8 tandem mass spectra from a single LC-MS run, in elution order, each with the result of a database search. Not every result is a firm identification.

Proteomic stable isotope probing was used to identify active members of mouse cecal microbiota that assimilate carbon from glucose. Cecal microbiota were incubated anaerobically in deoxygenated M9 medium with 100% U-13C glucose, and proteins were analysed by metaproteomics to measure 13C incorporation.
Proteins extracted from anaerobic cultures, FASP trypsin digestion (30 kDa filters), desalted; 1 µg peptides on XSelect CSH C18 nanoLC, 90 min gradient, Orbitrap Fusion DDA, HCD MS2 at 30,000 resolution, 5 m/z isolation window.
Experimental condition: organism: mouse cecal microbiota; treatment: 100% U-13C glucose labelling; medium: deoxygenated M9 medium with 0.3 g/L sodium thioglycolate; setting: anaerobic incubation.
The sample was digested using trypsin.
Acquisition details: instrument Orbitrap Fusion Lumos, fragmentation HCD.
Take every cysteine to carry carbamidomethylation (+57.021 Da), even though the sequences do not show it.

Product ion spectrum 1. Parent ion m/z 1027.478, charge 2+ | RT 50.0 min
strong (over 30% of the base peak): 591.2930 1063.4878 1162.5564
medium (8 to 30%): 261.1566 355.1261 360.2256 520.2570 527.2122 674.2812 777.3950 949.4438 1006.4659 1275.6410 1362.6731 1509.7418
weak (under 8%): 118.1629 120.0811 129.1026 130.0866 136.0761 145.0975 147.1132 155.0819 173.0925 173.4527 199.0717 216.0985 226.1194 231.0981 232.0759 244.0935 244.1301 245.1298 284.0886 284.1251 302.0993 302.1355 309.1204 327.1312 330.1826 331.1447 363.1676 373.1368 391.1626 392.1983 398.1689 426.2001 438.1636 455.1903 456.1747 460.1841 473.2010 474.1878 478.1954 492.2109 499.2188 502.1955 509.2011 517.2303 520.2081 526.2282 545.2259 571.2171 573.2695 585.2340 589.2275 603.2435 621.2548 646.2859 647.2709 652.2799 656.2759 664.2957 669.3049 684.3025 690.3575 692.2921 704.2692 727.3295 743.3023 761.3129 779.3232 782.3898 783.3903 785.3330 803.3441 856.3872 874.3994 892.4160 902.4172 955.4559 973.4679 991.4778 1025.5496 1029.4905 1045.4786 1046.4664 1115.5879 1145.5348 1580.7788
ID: ATEN[+0.9840]GAFSLVGGGDSVACVNK
Estimated probability: 0.80
Precursor neutral mass: 2052.941 Da
Annotation:
* 120.0811 = F immonium
* 129.1026 = y1-H2O
* 130.0866 = y1-NH3
* 145.0975 = a2
* 147.1132 = y1
* 155.0819 = b2-H2O
* 173.0925 = b2
* 231.0981 = internal TE
* 232.0759 = internal AC
* 244.0935 = internal N[+0.9840]GA
* 244.1301 = y2-NH3
* 261.1566 = y2
* 284.0886 = internal EN[+0.9840]G-H2O
* 284.1251 = b3-H2O
* 302.0993 = internal EN[+0.9840]G
* 302.1355 = b3
* 331.1447 = internal VAC
* 360.2256 = y3
* 363.1676 = internal GAFS
* 373.1368 = internal EN[+0.9840]GA
* 391.1626 = internal N[+0.9840]GAF
* 456.1747 = b5-H2O
* 474.1878 = b5
* 517.2303 = a6
* 520.2570 = y4
* 527.2122 = b6-H2O
* 545.2259 = b6
* 573.2695 = y12-NH3^2
* 591.2930 = y5
* 664.2957 = a7
* 674.2812 = b7-H2O
* 690.3575 = y6
* 692.2921 = b7
* 761.3129 = b8-H2O
* 777.3950 = y7
* 779.3232 = b8
* 874.3994 = b9-H2O
* 892.4160 = b9
* 949.4438 = y9
* 973.4679 = b10-H2O
* 991.4778 = b10
* 1006.4659 = y10
* 1045.4786 = y11-H2O
* 1046.4664 = y11-NH3
* 1063.4878 = y11
* 1145.5348 = y12-NH3
* 1275.6410 = y13
* 1362.6731 = y14
* 1509.7418 = y15
* 1580.7788 = y16

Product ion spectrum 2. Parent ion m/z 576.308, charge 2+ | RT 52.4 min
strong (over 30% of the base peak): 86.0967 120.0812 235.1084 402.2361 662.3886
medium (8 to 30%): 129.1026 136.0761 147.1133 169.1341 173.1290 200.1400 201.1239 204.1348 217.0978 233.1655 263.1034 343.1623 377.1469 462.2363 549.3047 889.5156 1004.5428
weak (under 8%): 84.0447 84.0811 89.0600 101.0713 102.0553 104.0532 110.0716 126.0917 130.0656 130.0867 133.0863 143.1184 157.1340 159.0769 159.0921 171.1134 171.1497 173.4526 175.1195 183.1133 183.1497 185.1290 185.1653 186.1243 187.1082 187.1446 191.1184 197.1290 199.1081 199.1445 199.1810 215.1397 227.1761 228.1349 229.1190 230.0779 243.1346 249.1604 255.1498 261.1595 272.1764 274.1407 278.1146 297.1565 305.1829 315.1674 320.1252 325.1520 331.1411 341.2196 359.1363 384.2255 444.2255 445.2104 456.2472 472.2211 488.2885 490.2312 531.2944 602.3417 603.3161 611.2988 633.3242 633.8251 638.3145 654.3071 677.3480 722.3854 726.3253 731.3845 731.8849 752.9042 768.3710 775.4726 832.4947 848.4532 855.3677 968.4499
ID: FDGGILFPTGK
Estimated probability: 0.99
Monoisotopic mass: 1150.6023 Da; Precursor neutral mass: 1150.601 Da; Termini: one end was not made by the enzyme
Annotation:
* 84.0811 = K-NH3 immonium
* 86.0967 = L/I immonium
* 120.0812 = F immonium
* 129.1026 = y1-H2O
* 130.0867 = y1-NH3
* 143.1184 = internal GI-CO
* 147.1133 = y1
* 159.0769 = internal TG
* 171.1134 = internal GI
* 186.1243 = y2-H2O
* 187.1082 = y2-NH3
* 199.1081 = internal PT
* 199.1810 = internal IL-CO
* 204.1348 = y2
* 227.1761 = internal IL
* 228.1349 = internal GGI
* 230.0779 = internal DGG
* 233.1655 = internal LF-CO
* 235.1084 = a2
* 261.1595 = internal LF
* 263.1034 = b2
* 305.1829 = y3
* 320.1252 = b3
* 341.2196 = internal GGIL
* 343.1623 = internal DGGI
* 359.1363 = b4-H2O
* 377.1469 = b4
* 384.2255 = y4-H2O
* 402.2361 = y4
* 462.2363 = a5
* 472.2211 = b5-H2O
* 490.2312 = b5
* 531.2944 = y5-H2O
* 549.3047 = y5
* 603.3161 = b6
* 662.3886 = y6
* 775.4726 = y7
* 832.4947 = y8
* 889.5156 = y9
* 1004.5428 = y10

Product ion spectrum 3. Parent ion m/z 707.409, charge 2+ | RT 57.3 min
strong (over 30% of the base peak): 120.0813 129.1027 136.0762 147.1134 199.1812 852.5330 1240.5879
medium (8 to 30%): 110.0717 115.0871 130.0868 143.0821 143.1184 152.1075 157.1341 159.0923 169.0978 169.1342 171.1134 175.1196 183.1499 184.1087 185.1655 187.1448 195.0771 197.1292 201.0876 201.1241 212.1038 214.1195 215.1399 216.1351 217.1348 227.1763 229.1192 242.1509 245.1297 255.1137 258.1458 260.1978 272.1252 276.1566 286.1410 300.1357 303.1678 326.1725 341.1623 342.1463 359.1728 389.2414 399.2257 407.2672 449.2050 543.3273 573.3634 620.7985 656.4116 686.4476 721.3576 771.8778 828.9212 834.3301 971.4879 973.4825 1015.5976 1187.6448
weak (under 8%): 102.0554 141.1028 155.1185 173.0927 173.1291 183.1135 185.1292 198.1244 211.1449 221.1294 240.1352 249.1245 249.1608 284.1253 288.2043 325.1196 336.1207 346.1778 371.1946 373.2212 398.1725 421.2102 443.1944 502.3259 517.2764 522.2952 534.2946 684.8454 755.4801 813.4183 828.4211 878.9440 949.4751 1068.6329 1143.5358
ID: LIGDYPVIGIRPT
Estimated probability: 0.99
Monoisotopic mass: 1412.8028 Da; Precursor neutral mass: 1412.803 Da; Termini: one end was not made by the enzyme
Annotation:
* 102.0554 = y1-H2O
* 136.0762 = Y immonium
* 199.1812 = a2
* 227.1763 = b2
* 286.1410 = internal IGD
* 336.1207 = internal GDY
* 373.2212 = y3
* 399.2257 = b4
* 449.2050 = internal IGDY
* 543.3273 = y5
* 656.4116 = y6
* 755.4801 = y7
* 852.5330 = y8
* 1015.5976 = y9
* 1187.6448 = y11

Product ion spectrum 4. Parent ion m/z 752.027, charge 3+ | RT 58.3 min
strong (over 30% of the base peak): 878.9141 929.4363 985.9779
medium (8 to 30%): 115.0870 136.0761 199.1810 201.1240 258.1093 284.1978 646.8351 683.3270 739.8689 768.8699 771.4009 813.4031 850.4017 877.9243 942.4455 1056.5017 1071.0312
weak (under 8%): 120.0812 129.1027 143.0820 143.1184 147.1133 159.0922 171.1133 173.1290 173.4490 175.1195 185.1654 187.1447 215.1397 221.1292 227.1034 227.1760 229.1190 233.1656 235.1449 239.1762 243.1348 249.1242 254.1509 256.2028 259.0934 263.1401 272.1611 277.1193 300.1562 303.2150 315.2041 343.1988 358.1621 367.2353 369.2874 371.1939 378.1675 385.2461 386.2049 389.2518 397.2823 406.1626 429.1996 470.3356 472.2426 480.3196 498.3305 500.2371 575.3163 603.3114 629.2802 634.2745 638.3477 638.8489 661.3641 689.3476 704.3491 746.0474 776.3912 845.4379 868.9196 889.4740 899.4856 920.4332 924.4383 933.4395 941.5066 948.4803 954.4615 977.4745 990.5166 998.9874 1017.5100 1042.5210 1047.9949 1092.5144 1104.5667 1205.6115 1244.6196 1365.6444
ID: none found
Precursor neutral mass: 2253.059 Da

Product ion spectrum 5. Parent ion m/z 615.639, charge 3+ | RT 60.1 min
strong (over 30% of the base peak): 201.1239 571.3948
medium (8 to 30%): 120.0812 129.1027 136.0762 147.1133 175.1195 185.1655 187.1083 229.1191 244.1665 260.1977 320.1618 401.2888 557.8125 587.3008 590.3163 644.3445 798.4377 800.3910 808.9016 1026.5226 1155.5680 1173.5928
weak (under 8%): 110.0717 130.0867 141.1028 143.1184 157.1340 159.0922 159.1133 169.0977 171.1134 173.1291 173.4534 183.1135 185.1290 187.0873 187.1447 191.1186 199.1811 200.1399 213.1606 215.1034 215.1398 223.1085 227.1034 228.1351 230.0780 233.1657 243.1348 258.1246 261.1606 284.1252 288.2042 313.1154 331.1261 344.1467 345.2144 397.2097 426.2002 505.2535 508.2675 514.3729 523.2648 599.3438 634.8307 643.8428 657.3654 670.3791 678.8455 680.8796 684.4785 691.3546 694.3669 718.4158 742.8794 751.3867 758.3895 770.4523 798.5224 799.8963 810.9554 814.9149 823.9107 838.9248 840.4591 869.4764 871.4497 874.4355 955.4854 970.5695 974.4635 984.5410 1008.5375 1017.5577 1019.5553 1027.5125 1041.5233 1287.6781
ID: DLDNTIFADHISNELK
Estimated probability: 0.99
Monoisotopic mass: 1843.8952 Da; Precursor neutral mass: 1843.895 Da; Termini: one end was not made by the enzyme
Annotation:
* 110.0717 = H immonium
* 120.0812 = F immonium
* 129.1027 = y1-H2O
* 130.0867 = y1-NH3
* 147.1133 = y1
* 201.1239 = a2
* 229.1191 = b2
* 260.1977 = y2
* 313.1154 = internal DNT-H2O
* 331.1261 = internal DNT
* 344.1467 = b3
* 505.2535 = y9-NH3^2
* 587.3008 = y10^2
* 590.3163 = y5
* 643.8428 = y11^2
* 644.3445 = y11^2+i
* 694.3669 = y12^2
* 742.8794 = y13-NH3^2
* 751.3867 = y13^2
* 799.8963 = y14-H2O^2
* 800.3910 = y14-NH3^2
* 808.9016 = y14^2
* 840.4591 = y7
* 955.4854 = y8
* 1026.5226 = y9
* 1173.5928 = y10

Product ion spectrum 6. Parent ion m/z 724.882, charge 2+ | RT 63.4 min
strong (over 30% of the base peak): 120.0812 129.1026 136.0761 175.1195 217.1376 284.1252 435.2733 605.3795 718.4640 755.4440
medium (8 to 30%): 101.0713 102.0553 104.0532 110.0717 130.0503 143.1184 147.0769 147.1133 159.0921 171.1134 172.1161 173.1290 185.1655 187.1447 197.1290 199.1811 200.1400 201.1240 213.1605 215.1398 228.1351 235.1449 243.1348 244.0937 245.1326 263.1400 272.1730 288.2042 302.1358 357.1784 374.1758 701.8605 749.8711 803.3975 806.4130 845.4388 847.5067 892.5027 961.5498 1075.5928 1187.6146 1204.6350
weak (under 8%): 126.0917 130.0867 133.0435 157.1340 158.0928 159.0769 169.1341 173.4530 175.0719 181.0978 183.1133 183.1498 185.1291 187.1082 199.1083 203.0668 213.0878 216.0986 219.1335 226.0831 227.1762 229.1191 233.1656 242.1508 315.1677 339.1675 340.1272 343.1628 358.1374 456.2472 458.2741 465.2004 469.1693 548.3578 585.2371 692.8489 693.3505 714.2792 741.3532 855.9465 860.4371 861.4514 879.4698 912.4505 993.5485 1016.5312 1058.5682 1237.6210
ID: unidentified
Precursor neutral mass: 1447.749 Da

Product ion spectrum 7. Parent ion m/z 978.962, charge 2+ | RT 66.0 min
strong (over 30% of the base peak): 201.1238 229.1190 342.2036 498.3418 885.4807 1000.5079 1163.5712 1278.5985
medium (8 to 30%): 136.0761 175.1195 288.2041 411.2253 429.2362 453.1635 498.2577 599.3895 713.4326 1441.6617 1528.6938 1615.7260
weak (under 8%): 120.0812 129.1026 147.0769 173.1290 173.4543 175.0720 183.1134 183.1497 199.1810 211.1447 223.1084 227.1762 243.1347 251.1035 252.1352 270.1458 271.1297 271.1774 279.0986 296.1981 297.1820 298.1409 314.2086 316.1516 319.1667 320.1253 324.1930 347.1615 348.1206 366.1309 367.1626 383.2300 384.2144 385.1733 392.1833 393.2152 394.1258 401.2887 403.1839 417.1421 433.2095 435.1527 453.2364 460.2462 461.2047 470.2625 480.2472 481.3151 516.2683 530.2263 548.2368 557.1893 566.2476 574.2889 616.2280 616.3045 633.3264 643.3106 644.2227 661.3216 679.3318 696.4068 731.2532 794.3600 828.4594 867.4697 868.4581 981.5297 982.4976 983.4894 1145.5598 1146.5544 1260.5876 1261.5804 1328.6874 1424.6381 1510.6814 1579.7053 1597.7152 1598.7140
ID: DLLSSYDYDGDNTPIIR
Estimated probability: 0.75
Precursor neutral mass: 1955.909 Da
Annotation:
* 136.0761 = Y immonium
* 147.0769 = internal SS-CO
* 175.0720 = internal SS
* 175.1195 = y1
* 183.1497 = internal PI-CO
* 199.1810 = internal LL-CO
* 201.1238 = a2
* 211.1447 = internal PI
* 223.1084 = internal SY-CO
* 227.1762 = internal LL
* 229.1190 = b2
* 251.1035 = internal SY
* 271.1774 = y2-NH3
* 279.0986 = internal YD
* 288.2041 = y2
* 314.2086 = a3
* 324.1930 = b3-H2O
* 342.2036 = b3
* 348.1206 = internal SYD-H2O
* 366.1309 = internal SYD
* 394.1258 = internal DYD
* 401.2887 = y3
* 411.2253 = b4-H2O
* 429.2362 = b4
* 453.1635 = internal SSYD
* 481.3151 = y4-NH3
* 498.2577 = b5-H2O
* 498.3418 = y4
* 516.2683 = b5
* 557.1893 = internal YDYD
* 599.3895 = y5
* 661.3216 = b6-H2O
* 679.3318 = b6
* 696.4068 = y6-NH3
* 713.4326 = y6
* 794.3600 = b7
* 828.4594 = y7
* 867.4697 = y8-H2O
* 868.4581 = y8-NH3
* 885.4807 = y8
* 982.4976 = y9-H2O
* 983.4894 = y9-NH3
* 1000.5079 = y9
* 1145.5598 = y10-H2O
* 1146.5544 = y10-NH3
* 1163.5712 = y10
* 1260.5876 = y11-H2O
* 1261.5804 = y11-NH3
* 1278.5985 = y11
* 1424.6381 = y12-NH3
* 1441.6617 = y12
* 1510.6814 = y13-H2O
* 1528.6938 = y13
* 1597.7152 = y14-H2O
* 1598.7140 = y14-NH3
* 1615.7260 = y14

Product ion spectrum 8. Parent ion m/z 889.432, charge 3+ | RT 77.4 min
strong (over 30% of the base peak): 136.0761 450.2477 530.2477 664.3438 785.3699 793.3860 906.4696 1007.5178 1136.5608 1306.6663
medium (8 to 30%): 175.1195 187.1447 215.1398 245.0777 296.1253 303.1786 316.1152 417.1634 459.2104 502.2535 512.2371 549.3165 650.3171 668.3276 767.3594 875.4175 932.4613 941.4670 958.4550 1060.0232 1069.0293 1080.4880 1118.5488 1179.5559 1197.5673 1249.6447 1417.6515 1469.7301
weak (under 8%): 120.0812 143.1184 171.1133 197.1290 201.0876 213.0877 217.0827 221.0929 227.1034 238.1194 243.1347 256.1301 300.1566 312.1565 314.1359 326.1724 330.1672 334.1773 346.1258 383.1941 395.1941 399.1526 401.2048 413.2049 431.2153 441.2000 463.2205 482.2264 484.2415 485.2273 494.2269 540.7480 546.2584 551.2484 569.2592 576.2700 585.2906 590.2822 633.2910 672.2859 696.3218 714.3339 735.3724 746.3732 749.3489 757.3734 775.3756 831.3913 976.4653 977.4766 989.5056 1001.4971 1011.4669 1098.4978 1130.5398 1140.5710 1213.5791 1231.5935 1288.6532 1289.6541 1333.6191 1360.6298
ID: LTDEAP[+15.9949]AAPESVYGLETIEDVFQR
Estimated probability: 0.75
Precursor neutral mass: 2665.274 Da
Annotation:
* 120.0812 = F immonium
* 136.0761 = Y immonium
* 143.1184 = internal GL-CO
* 171.1133 = internal GL
* 175.1195 = y1
* 187.1447 = a2
* 197.1290 = b2-H2O
* 201.0876 = internal EA
* 215.1398 = b2
* 217.0827 = internal TD
* 221.0929 = internal YG
* 227.1034 = internal PE
* 243.1347 = internal LE
* 245.0777 = internal DE
* 256.1301 = internal AP[+15.9949]A
* 296.1253 = internal EAP[+15.9949]-H2O
* 300.1566 = internal GLE
* 303.1786 = y2
* 312.1565 = b3-H2O
* 314.1359 = internal EAP[+15.9949]
* 316.1152 = internal DEA
* 330.1672 = b3
* 334.1773 = internal YGL
* 346.1258 = internal TDE
* 401.2048 = internal GLET
* 413.2049 = internal PESV
* 417.1634 = internal TDEA
* 431.2153 = a4
* 441.2000 = b4-H2O
* 450.2477 = y3
* 459.2104 = b4
* 463.2205 = internal YGLE
* 482.2264 = internal P[+15.9949]AAPE
* 502.2535 = a5
* 512.2371 = b5-H2O
* 530.2477 = b5
* 549.3165 = y4
* 569.2592 = internal P[+15.9949]AAPES
* 576.2700 = internal PESVY
* 633.2910 = internal PESVYG
* 664.3438 = y5
* 696.3218 = b7-H2O
* 714.3339 = b7
* 735.3724 = y12^2
* 757.3734 = a8
* 767.3594 = b8-H2O
* 775.3756 = y6-H2O
* 785.3699 = b8
* 793.3860 = y6
* 906.4696 = y7
* 932.4613 = y16-H2O^2
* 941.4670 = y16^2
* 989.5056 = y8-H2O
* 1007.5178 = y8
* 1011.4669 = b10
* 1060.0232 = y19-H2O^2
* 1069.0293 = y19^2
* 1080.4880 = b11-H2O
* 1098.4978 = b11
* 1118.5488 = y9-H2O
* 1136.5608 = y9
* 1179.5559 = b12-H2O
* 1197.5673 = b12
* 1249.6447 = y10
* 1288.6532 = y11-H2O
* 1289.6541 = y11-H2O+i
* 1306.6663 = y11
* 1360.6298 = b13
* 1417.6515 = b14
* 1469.7301 = y12